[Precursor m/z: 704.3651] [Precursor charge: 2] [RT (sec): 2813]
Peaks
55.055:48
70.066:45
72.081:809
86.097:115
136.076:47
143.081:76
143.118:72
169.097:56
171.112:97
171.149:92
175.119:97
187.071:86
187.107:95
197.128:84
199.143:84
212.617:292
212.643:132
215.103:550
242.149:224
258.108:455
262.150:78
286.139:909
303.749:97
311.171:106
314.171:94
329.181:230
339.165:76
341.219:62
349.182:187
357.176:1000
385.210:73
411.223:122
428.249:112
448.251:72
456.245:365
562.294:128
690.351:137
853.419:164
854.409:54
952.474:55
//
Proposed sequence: VDAAVVYQNVSSR 99%
Molecular formula: C60H98N18O21
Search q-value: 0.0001
From protein: Gamma-glutamyl phosphate reductase (proA, A0ABM9MTB7)
Location: 356-368
Taxon: Fructobacillus tropaeoli
Observed mass: 1406.716 Da
Residues whose order the peaks leave open: V1-D2
Peak labels: imm(V) at 72.081 | imm(Y) at 136.076 | AA internal at 143.081 | AV-CO internal at 143.118 | AV internal at 171.112 | VV-CO internal at 171.149 | y1+ at 175.119 | DA internal at 187.071 | a2+ at 187.107 | VV internal at 199.143 | b2+ at 215.103 | AAV internal at 242.149 | DAA internal at 258.108 | y2+ at 262.150 | b3+ at 286.139 | a4+ at 329.181 | b4-H2O+ at 339.165 | AAVV internal at 341.219 | y3+ at 349.182 | b4+ at 357.176 | a5+ at 428.249 | y4+ at 448.251 | b5+ at 456.245 | y5+ at 562.294 | y6+ at 690.351 | y7+ at 853.419

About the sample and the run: Taxon: Fructobacillus tropaeoli. Protein digestion was performed with trypsin. The spectra come from Q Exactive HF, and fragmentation was by HCD.